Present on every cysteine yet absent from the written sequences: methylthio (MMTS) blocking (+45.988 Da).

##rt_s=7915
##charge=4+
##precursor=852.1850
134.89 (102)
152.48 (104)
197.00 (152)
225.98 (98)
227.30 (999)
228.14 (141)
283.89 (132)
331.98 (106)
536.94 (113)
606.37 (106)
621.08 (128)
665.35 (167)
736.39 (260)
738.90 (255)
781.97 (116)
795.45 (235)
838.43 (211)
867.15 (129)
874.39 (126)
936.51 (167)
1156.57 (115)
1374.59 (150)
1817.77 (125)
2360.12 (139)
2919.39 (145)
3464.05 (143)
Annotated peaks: 665.35 y5+; 736.39 y6+; 936.51 y8+; 1374.59 y12+; 228.14 b2+; 738.90 b14++; 795.45 b15++
ID: LNAQLVPKPSEVEALVTEICDSSSIAEFELK [possible]
Neutral mass: 3404.711 Da

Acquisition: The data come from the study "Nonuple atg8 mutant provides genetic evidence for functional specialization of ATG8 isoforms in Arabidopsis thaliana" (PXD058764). Taxonomy: Arabidopsis thaliana. Digested with trypsin. Instrument = Orbitrap Exploris 480; fragmentation = HCD.